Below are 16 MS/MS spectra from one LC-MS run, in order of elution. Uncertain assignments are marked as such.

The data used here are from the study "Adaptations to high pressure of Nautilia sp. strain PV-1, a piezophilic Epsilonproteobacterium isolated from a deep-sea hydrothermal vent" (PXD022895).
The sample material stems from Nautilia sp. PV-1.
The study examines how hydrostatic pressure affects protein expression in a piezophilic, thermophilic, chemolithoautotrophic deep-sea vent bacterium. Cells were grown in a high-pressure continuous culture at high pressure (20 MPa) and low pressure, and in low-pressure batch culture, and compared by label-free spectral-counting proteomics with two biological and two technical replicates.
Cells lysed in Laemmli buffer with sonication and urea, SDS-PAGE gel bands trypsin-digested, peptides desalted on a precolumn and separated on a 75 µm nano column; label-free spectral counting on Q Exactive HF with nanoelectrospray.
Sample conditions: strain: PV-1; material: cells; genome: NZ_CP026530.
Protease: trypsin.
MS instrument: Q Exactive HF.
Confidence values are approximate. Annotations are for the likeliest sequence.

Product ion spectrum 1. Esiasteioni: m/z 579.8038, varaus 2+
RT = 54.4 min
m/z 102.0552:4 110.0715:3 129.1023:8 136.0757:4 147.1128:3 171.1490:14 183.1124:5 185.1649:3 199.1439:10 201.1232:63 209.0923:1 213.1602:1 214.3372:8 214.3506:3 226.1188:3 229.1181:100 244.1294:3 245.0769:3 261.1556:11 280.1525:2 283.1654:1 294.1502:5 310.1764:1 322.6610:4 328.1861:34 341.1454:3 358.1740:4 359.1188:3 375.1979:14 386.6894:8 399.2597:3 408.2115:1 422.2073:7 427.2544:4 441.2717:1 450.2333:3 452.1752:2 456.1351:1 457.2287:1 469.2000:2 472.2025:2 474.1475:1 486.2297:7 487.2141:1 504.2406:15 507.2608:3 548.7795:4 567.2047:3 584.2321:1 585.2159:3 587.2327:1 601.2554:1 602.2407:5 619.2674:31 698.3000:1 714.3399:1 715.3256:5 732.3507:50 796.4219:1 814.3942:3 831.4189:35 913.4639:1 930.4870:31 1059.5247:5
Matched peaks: no assignments
Leading candidate: not identified
Measured neutral mass: 1157.593 Da

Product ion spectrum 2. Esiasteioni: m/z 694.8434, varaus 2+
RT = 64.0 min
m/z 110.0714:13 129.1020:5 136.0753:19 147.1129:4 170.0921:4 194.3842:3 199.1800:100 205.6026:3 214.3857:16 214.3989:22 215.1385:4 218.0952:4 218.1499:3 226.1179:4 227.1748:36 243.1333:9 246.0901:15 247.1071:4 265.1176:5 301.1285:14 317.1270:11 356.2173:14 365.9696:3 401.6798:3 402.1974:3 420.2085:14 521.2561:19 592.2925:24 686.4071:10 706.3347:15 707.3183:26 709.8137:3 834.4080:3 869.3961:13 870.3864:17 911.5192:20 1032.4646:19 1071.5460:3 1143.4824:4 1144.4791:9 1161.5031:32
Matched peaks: 147.1129 is y1 +K, 420.2085 is y4 +GSE, 521.2561 is y5 +T, 592.2925 is y6 +A, 706.3347 is y7 +N, 869.3961 is y8 +Y, 1032.4646 is y9 +Y, 1161.5031 is y10 +E, 227.1748 is b2 +LI, 356.2173 is b3 +E, 129.1020 is y1-H2O, 402.1974 is y4-H2O, 1144.4791 is y10-NH3, 199.1800 is a2, 215.1385 is int(IE-CO), 243.1333 is int(IE), 136.0753 is immonium Y
Leading candidate: LIEYYNATGSEK isolated at M+1 (firm, 99%)
PTMs: none
Monoisotopic mass: 1386.6667 Da
Bonds covered: 8 of 11
Measured neutral mass: 1387.672 Da (M+1 peak)
Order taken from the database: G9-E11

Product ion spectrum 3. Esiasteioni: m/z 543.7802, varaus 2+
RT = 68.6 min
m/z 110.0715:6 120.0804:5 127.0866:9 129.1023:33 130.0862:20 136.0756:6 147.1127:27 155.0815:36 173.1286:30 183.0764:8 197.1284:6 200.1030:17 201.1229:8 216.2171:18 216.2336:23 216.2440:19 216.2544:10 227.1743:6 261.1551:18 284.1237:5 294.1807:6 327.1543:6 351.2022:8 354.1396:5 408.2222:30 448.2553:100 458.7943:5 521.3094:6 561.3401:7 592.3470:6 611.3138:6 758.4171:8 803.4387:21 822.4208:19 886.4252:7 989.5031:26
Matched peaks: 147.1127 is y1 +K, 294.1807 is y2 +F, 351.2022 is y3 +G, 448.2553 is y4 +P, 561.3401 is y5 +L, 803.4387 is y8 +GGQ, 989.5031 is y10 +GE, 155.0815 is b2 +PG, 284.1237 is b3 +E, 129.1023 is y1-H2O, 130.0862 is y1-NH3, 127.0866 is a2, 120.0804 is immonium F
Leading candidate: PGEGGQLPGFK (firm, 99%)
PTMs: none
Monoisotopic mass: 1085.5506 Da
Mass error: -4.3 ppm
Bonds covered: 8 of 10
Measured neutral mass: 1085.546 Da
Order taken from the database: G4-Q6

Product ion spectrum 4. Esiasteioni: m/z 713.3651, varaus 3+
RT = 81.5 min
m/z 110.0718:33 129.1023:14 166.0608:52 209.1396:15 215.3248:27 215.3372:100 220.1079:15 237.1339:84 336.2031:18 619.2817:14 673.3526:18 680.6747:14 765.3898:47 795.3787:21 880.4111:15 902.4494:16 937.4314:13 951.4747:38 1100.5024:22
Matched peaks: 765.3898 is y7, 880.4111 is y8 +N(deam), 937.4314 is y9 +G, 1100.5024 is y10 +Y, 619.2817 is y11 2+ +H, 951.4747 is y17 2+, 237.1339 is b2 +VH, 336.2031 is b3 +V, 209.1396 is a2, 110.0718 is immonium H
Leading candidate: VHVLTHTLHYGN(deam)GVFEGTR (good, 90%)
PTMs: deamidation on N12
Monoisotopic mass: 2137.0705 Da
Mass error: +1.4 ppm
Bonds covered: 7 of 18
Measured neutral mass: 2137.073 Da
Order taken from the database: V1-H2, L4-L8, G13-R19

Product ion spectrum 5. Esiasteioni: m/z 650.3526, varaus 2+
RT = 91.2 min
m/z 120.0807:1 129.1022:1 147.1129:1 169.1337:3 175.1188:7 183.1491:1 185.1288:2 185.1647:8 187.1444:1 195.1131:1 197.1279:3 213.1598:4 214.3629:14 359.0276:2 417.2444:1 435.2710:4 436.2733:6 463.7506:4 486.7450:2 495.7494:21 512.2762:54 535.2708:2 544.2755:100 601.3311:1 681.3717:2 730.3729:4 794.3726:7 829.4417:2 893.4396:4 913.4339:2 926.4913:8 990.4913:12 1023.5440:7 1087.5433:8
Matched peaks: no assignments
Leading candidate: no reliable match
Measured neutral mass: 1298.691 Da

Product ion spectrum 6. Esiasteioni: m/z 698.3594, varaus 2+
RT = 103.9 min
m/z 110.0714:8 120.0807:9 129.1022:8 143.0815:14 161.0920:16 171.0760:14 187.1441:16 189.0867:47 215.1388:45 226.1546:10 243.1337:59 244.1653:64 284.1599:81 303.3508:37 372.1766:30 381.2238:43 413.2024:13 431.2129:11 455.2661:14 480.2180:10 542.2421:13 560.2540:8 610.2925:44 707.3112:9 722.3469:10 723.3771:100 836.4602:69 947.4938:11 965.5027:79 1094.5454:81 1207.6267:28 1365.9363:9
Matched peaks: 244.1653 is y2 +PK, 381.2238 is y3 +H, 610.2925 is y5 +NN(deam), 723.3771 is y6 +L, 836.4602 is y7 +I, 965.5027 is y8 +E, 1094.5454 is y9 +E, 1207.6267 is y10 +L, 189.0867 is b2 +ST, 431.2129 is b4 +LE, 560.2540 is b5 +E, 129.1022 is y1-H2O, 226.1546 is y2-H2O, 947.4938 is y8-H2O, 171.0760 is b2-H2O, 284.1599 is b3-H2O, 413.2024 is b4-H2O, 542.2421 is b5-H2O, 161.0920 is a2, 187.1441 is int(TL-CO), 215.1388 is int(TL), 243.1337 is int(LE), 372.1766 is int(LEE), 480.2180 is int(LNN(deam)H), 110.0714 is immonium H
Leading candidate: STLEEILNN(deam)HPK (fair, 80%); STLEEILN(deam)NHPK (speculative, 15%)
Measured neutral mass: 1394.704 Da

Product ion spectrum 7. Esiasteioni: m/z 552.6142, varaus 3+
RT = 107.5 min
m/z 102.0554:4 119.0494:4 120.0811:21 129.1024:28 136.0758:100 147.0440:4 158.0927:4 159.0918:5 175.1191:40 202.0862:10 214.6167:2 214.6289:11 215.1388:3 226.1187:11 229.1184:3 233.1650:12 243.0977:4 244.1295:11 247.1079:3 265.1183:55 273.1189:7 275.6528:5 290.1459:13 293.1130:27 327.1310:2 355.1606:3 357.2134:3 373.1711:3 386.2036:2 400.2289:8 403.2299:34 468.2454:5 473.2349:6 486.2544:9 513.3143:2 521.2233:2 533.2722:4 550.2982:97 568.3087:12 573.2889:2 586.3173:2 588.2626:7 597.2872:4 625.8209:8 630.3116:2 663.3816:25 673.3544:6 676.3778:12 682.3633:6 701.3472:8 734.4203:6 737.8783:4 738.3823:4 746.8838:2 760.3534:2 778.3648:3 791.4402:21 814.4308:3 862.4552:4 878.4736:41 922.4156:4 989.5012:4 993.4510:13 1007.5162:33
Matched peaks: no assignments
Leading candidate: not identified
Measured neutral mass: 1654.821 Da

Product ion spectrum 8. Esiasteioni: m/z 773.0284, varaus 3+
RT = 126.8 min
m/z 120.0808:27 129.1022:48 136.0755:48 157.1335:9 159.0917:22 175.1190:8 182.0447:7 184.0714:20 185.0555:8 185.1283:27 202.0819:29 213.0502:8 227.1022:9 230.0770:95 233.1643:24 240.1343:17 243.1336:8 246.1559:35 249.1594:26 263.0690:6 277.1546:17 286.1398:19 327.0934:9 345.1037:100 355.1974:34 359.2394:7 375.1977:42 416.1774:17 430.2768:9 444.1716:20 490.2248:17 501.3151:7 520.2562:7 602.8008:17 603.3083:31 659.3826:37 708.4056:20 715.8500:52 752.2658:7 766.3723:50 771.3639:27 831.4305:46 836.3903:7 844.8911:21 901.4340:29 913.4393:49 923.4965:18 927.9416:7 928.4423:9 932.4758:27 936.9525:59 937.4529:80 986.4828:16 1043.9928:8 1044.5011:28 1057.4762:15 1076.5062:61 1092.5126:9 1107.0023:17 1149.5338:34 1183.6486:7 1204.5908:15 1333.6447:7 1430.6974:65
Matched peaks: 175.1190 is y1 +R, 246.1559 is y2 +A, 375.1977 is y3 +E, 490.2248 is y4 +D, 603.3083 is y5 +L, 766.3723 is y6 +Y, 913.4393 is y7 +F, 1076.5062 is y8 +Y, 1204.5908 is y9 +K, 602.8008 is y9 2+, 1333.6447 is y10 +E, 1430.6974 is y11 +P, 715.8500 is y11 2+, 844.8911 is y13 2+ +EE, 901.4340 is y14 2+ +L, 936.9525 is y15 2+ +A, 986.4828 is y16 2+ +V, 1043.9928 is y17 2+ +D, 230.0770 is b2 +ND, 345.1037 is b3 +D, 444.1716 is b4 +V, 771.3639 is y12-H2O 2+, 927.9416 is y15-H2O 2+, 928.4423 is y15-NH3 2+, 1092.5126 is y18-H2O 2+, 213.0502 is b2-NH3, 327.0934 is b3-H2O, 202.0819 is a2, 416.1774 is a4, 157.1335 is int(AL-CO), 185.1283 is int(AL), 227.1022 is int(EP), 243.1336 is int(LE), 249.1594 is int(YL-CO), 277.1546 is int(YL), 286.1398 is int(DVA), 355.1974 is int(PEK), 120.0808 is immonium F, 136.0755 is immonium Y, 937.4529 is y15 2+ isotope, 1044.5011 is y17 2+ isotope
Leading candidate: NDDVALEEPEKYFYLDEAR isolated at M+1 (firm, 99%)
PTMs: none
Monoisotopic mass: 2315.0594 Da
Bonds covered: 16 of 18
Measured neutral mass: 2316.063 Da (M+1 peak)
Order taken from the database: N1-D2

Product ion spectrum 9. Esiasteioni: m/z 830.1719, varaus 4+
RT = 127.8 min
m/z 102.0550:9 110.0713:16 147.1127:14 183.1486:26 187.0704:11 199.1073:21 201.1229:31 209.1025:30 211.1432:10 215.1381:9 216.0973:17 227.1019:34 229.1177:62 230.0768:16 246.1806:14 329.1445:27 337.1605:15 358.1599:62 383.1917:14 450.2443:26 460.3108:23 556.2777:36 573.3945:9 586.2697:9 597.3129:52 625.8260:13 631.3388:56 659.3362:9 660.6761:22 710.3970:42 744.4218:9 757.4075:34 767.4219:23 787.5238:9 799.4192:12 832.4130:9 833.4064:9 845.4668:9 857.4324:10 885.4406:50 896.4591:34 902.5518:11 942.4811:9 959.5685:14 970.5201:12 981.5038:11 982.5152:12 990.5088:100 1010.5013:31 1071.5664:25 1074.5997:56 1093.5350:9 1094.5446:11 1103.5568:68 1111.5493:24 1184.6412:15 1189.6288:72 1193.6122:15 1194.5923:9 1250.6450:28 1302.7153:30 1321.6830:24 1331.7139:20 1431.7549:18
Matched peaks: 147.1127 is y1 +K, 631.3388 is y7, 744.4218 is y8 +L, 845.4668 is y9 +T, 1193.6122 is y12 +PNH, 1250.6450 is y13 +G, 625.8260 is y13 2+, 1321.6830 is y14 +A, 799.4192 is y16 2+ +YI, 885.4406 is y18 2+ +GD, 990.5088 is y20 2+ +PI, 660.6761 is y20 3+, 1103.5568 is y22 2+ +PE, 209.1025 is b2 +HA, 337.1605 is b4 +GA, 450.2443 is b5 +I, 597.3129 is b6 +F, 710.3970 is b7 +L, 767.4219 is b8 +G, 896.4591 is b9 +E, 1010.5013 is b10 +N, 1111.5493 is b11 +T, 556.2777 is b11 2+, 201.1229 is y2-NH3, 981.5038 is y20-H2O 2+, 1093.5350 is b11-H2O, 183.1486 is int(PI-CO), 187.0704 is int(GE), 199.1073 is int(TP), 211.1432 is int(PI), 215.1381 is int(TL), 216.0973 is int(NT), 227.1019 is int(PE), 383.1917 is int(PIGD), 659.3362 is int(PIGDYI), 102.0550 is immonium E, 110.0713 is immonium H, 1094.5446 is b11-H2O isotope
Leading candidate: HAGAIFLGENTPEPIGDYIAGPNHTLPTGGTAK isolated at M+1 (firm, 99%)
PTMs: none
Monoisotopic mass: 3315.6524 Da
Bonds covered: 19 of 32
Measured neutral mass: 3316.658 Da (M+1 peak)
Order taken from the database: H1-A2, G3-A4, P12-E13, P14-I15, G16-D17, Y18-I19, P22-H24, P27-A32

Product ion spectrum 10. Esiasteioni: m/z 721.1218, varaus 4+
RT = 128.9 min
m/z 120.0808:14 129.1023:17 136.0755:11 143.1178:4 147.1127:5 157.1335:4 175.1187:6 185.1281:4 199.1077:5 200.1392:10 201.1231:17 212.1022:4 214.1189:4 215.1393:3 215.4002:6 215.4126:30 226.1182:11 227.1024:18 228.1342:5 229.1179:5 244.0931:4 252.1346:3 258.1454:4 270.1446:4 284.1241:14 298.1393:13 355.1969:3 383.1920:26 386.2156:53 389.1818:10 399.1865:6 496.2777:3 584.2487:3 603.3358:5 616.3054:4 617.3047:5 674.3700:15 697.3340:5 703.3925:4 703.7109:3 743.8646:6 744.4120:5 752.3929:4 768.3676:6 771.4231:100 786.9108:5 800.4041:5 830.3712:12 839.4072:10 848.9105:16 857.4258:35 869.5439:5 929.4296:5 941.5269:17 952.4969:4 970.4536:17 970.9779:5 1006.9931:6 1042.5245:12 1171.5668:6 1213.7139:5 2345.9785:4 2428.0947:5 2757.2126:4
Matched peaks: 147.1127 is y1 +K, 603.3358 is y5, 674.3700 is y6 +A, 771.4231 is y7 +P, 386.2156 is y7 2+, 941.5269 is y9 +AV, 229.1179 is b2 +DI, 584.2487 is b5 +AM(ox)H, 697.3340 is b6 +I, 768.3676 is b7 +A, 839.4072 is b8 +A, 970.4536 is b9 +M, 743.8646 is b13 2+, 800.4041 is b14 2+ +L, 857.4258 is b15 2+ +N, 129.1023 is y1-H2O, 258.1454 is y2-H2O, 383.1920 is b4-CH4SO, 848.9105 is b15-NH3 2+, 201.1231 is a2, 157.1335 is int(IA-CO), 185.1281 is int(IA), 199.1077 is int(PE-CO), 200.1392 is int(LN-CO), 212.1022 is int(NP), 226.1182 is int(PQ), 227.1024 is int(PE), 228.1342 is int(LN), 284.1241 is int(PAD), 298.1393 is int(PEA), 389.1818 is int(PQY), 496.2777 is int(PADVI), 616.3054 is int(PQYLN), 136.0755 is immonium Y, 617.3047 is int(PQYLN) isotope
Leading candidate: DIAM(ox)HIAAMKPQYLNPEAVPADVIEK isolated at M+1 (firm, 98%)
PTMs: oxidation on M4
Monoisotopic mass: 2879.4561 Da
Bonds covered: 14 of 25
Measured neutral mass: 2880.458 Da (M+1 peak)
Order taken from the database: D1-I2, A3-H5, K10-Y13, P16-E17, A18-V19, D22-E25

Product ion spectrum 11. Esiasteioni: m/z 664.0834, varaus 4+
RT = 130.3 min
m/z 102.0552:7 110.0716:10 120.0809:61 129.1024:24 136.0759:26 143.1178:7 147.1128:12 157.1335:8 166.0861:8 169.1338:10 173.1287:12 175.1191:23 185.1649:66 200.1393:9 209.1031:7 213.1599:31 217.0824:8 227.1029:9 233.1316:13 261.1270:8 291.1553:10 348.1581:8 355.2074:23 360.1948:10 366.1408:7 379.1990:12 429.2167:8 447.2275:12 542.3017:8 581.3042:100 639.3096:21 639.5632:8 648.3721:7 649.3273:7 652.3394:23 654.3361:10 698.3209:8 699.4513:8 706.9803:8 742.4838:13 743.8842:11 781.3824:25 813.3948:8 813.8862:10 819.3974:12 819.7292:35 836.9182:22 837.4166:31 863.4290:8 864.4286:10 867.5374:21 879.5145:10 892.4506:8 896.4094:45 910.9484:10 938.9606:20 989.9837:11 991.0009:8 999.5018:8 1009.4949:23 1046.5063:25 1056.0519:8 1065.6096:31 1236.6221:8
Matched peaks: 147.1128 is y1 +K, 355.2074 is y3 +HA, 581.3042 is y5 +PE, 291.1553 is y5 2+, 652.3394 is y6 +A, 781.3824 is y7 +E, 896.4094 is y8 +D, 1009.4949 is y9 +L, 1236.6221 is y11 +NI, 743.8842 is y13 2+ +IH, 836.9182 is y15 2+ +GE, 938.9606 is y17 2+ +GF, 1046.5063 is y19 2+ +NT, 213.1599 is b2 +IV, 360.1948 is b3 +M(ox), 447.2275 is b4 +S, 129.1024 is y1-H2O, 200.1393 is y2-H2O, 429.2167 is b4-H2O, 542.3017 is b5-H2O, 813.3948 is b15-NH3 2+, 185.1649 is a2, 209.1031 is int(HA), 227.1029 is int(PE), 348.1581 is int(M(ox)SL), 102.0552 is immonium E, 110.0716 is immonium H, 120.0809 is immonium F, 837.4166 is y15 2+ isotope
Leading candidate: IVM(ox)SLNTGFGEIHNILDEAPEHAK isolated at M+2 (firm, 98%)
PTMs: oxidation on M3
Monoisotopic mass: 2650.3061 Da
Bonds covered: 15 of 23
Measured neutral mass: 2652.304 Da (M+2 peak)
Order taken from the database: I1-V2, N6-T7, G8-F9, G10-E11, I12-H13, N14-I15, P20-E21, H22-A23

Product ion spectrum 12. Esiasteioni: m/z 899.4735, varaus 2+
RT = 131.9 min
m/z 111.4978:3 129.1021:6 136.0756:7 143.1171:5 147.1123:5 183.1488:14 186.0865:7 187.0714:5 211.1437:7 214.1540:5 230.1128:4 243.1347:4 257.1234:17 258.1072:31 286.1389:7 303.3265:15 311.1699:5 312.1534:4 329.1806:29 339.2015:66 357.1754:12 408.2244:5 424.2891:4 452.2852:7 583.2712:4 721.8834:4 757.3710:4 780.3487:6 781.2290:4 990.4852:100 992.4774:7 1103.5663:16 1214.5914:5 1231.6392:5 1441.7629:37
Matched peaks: 147.1123 is y1 +K, 408.2244 is y3 +NF, 780.3487 is y7, 990.4852 is y9 +PI, 1103.5663 is y10 +I, 1441.7629 is y13 +PIQ, 187.0714 is b2 +AN(deam), 258.1072 is b3 +A, 357.1754 is b4 +V, 129.1021 is y1-H2O, 1214.5914 is y11-NH3, 230.1128 is a3, 329.1806 is a4, 183.1488 is int(PI-CO), 211.1437 is int(PI), 286.1389 is int(N(deam)AV), 339.2015 is int(PIQ), 452.2852 is int(PIQI), 583.2712 is int(PIGAED)
Leading candidate: AN(deam)AVPIQIPIGAEDNFK (good, 95%)
PTMs: deamidation on N2
Monoisotopic mass: 1796.9309 Da
Mass error: +0.9 ppm
Bonds covered: 8 of 16
Measured neutral mass: 1796.932 Da
Order taken from the database: A1-N2, P5-Q7, P9-I10, G11-D14, N15-F16

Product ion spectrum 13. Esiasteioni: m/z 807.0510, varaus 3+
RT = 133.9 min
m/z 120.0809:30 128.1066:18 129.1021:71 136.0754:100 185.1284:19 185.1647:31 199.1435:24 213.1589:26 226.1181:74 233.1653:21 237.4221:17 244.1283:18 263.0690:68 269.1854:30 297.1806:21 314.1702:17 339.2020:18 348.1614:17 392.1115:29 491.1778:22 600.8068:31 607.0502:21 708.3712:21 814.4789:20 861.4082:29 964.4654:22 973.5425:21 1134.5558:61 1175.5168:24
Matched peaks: 1134.5558 is y11, 263.0690 is b2 +M(ox)D, 392.1115 is b3 +E, 491.1778 is b4 +V, 120.0809 is immonium F
Leading candidate: M(ox)DEVIFEEFKGTGNMEAVLSR isolated at M+1 (tentative, 60%)
Measured neutral mass: 2418.131 Da (M+1 peak)

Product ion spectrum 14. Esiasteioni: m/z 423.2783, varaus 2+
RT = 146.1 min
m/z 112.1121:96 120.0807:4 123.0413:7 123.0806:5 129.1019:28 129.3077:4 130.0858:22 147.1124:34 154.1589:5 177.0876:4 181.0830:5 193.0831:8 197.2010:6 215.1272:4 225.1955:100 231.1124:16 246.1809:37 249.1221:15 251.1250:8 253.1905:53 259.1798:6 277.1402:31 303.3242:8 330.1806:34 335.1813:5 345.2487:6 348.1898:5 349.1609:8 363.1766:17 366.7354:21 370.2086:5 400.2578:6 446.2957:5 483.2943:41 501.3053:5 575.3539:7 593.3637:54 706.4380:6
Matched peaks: 147.1124 is y1 +K, 246.1809 is y2 +V, 345.2487 is y3 +V, 446.2957 is y4 +T, 593.3637 is y5 +F, 253.1905 is b2 +(+26)-IL, 400.2578 is b3 +F, 501.3053 is b4 +T, 129.1019 is y1-H2O, 130.0858 is y1-NH3, 575.3539 is y5-H2O, 483.2943 is b4-H2O, 112.1121 is a1, 225.1955 is a2, 231.1124 is int(FT-H2O), 249.1221 is int(FT), 330.1806 is int(FTV-H2O), 348.1898 is int(FTV), 120.0807 is immonium F
Leading candidate: (+26)-ILFTVVK (good, 90%)
PTMs: an acetaldehyde adduct on the N-terminus
Monoisotopic mass: 844.5422 Da
Mass error: -0.2 ppm
Bonds covered: 5 of 6
Measured neutral mass: 844.542 Da
Order taken from the database: I1-L2

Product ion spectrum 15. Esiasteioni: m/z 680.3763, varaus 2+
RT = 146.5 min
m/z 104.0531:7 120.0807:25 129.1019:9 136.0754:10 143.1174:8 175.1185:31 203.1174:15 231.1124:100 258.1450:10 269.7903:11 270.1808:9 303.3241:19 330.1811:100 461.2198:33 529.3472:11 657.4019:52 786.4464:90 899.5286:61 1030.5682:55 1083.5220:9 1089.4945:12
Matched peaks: 175.1185 is y1 +R, 529.3472 is y5, 657.4019 is y7 +GA, 786.4464 is y8 +E, 899.5286 is y9 +I, 1030.5682 is y10 +M, 231.1124 is b2 +(+26)-FG, 330.1811 is b3 +V, 461.2198 is b4 +M, 203.1174 is a2, 104.0531 is immonium M, 120.0807 is immonium F
Leading candidate: (+26)-FGVMIEGAGLALR (good, 90%)
PTMs: an acetaldehyde adduct on the N-terminus
Monoisotopic mass: 1358.7380 Da
Mass error: +0.0 ppm
Bonds covered: 7 of 12
Measured neutral mass: 1358.738 Da
Order taken from the database: F1-G2, G7-A8, G9-L12

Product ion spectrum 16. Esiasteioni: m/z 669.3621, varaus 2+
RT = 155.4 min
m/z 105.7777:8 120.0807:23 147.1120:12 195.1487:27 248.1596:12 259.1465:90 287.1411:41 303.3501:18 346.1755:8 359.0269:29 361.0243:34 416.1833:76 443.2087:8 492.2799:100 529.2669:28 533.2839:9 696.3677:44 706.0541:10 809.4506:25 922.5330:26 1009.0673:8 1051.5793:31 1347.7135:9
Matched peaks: 147.1120 is y1 +K, 248.1596 is y2 +T, 492.2799 is y4 +PF, 696.3677 is y6 +GF, 809.4506 is y7 +I, 922.5330 is y8 +L, 1051.5793 is y9 +E, 287.1411 is b2 +(ac)-ML, 416.1833 is b3 +E, 529.2669 is b4 +L, 259.1465 is a2, 346.1755 is int(PFT), 120.0807 is immonium F
Leading candidate: (ac)-MLELIGFPFTK (good, 85%)
PTMs: acetylation on the N-terminus
Monoisotopic mass: 1336.7101 Da
Mass error: -0.3 ppm
Bonds covered: 7 of 10
Measured neutral mass: 1336.710 Da
Order taken from the database: M1-L2, G6-F7, P8-F9